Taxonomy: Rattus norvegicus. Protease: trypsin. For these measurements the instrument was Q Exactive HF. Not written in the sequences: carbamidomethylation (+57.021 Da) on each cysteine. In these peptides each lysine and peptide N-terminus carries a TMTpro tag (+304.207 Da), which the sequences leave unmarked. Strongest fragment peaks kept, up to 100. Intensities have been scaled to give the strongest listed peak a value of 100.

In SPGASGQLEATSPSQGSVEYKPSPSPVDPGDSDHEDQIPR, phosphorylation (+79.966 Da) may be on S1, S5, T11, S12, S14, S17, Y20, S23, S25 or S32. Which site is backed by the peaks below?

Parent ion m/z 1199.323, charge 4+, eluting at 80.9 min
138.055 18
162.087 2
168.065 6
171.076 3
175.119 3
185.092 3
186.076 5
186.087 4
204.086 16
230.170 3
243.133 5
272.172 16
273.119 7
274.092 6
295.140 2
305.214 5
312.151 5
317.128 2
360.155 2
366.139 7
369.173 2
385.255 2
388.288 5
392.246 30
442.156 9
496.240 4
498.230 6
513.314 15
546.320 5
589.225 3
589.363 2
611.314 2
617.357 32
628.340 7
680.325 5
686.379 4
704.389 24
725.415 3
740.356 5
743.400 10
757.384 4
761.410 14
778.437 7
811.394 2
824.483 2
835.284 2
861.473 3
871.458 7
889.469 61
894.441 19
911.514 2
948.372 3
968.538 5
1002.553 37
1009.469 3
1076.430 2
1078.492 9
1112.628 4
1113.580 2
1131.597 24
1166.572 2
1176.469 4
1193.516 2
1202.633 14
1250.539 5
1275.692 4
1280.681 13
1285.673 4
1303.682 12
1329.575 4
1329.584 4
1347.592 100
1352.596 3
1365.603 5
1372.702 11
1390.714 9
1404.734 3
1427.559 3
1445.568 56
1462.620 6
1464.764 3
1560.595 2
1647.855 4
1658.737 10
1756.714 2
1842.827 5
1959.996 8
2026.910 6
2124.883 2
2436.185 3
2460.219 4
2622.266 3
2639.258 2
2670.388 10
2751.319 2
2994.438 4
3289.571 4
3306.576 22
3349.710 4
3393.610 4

Localization to S32 is in line with y9 at 1176.469, y12 at 1445.568 and b28 at 3349.710; localization to S25 is not. What is seen for y9 at 1176.469, y12 at 1445.568 and b28 at 3349.710 fits S32 and does not fit S23. y9 at 1176.469, y12 at 1445.568 and b21 at 2670.388 can be matched with the modification on S32, but not with it on Y20. Modification site S32, peptide SPGASGQLEATSPSQGSVEYKPSPSPVDPGDS[+79.9663]DHEDQIPR.

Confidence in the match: 99%
Peaks accounted for: 175.119 -> y1 | 185.092 -> SP internal | 186.087 -> GQ internal | 243.133 -> LE internal | 272.172 -> y2 | 273.119 -> SGQ internal | 305.214 -> tag ion | 385.255 -> y3 | 392.246 -> b1 | 496.240 -> PSPVD internal | 498.230 -> PGASGQ internal | 513.314 -> y4 | 546.320 -> b3 | 589.363 -> a4 | 611.314 -> y5-NH3 | 617.357 -> b4 | 628.340 -> y5 | 686.379 -> b5-H2O | 704.389 -> b5 | 725.415 -> EYK internal | 740.356 -> y6-NH3 | 743.400 -> b6-H2O | 757.384 -> y6 | 761.410 -> b6 | 824.483 -> VEYK internal | 861.473 -> a7 | 871.458 -> b7-H2O | 889.469 -> b7 | 894.441 -> y7 | 1002.553 -> b8 | 1009.469 -> y8 | 1078.492 -> y9-H3PO4 | 1113.580 -> b9-H2O | 1131.597 -> b9 | 1176.469 -> y9 | 1193.516 -> y10-H3PO4 | 1202.633 -> b10 | 1250.539 -> y11-H3PO4 | 1275.692 -> a11 | 1285.673 -> b11-H2O | 1303.682 -> b11 | 1347.592 -> y12-H3PO4 | 1372.702 -> b12-H2O | 1390.714 -> b12 | 1427.559 -> y12-H2O | 1445.568 -> y12 | 1462.620 -> y13-H3PO4 | 1560.595 -> y13 | 1658.737 -> y15-H3PO4 | 1756.714 -> y15 | 1842.827 -> y17-H3PO4 | 2026.910 -> y19-H3PO4 | 2124.883 -> y19 | 2622.266 -> y21-H3PO4 | 2670.388 -> b21 | 2751.319 -> y22-H3PO4 | 2994.438 -> y25-H3PO4 | 3306.576 -> y28-H3PO4 | 3349.710 -> b28 | 3393.610 -> y29-H3PO4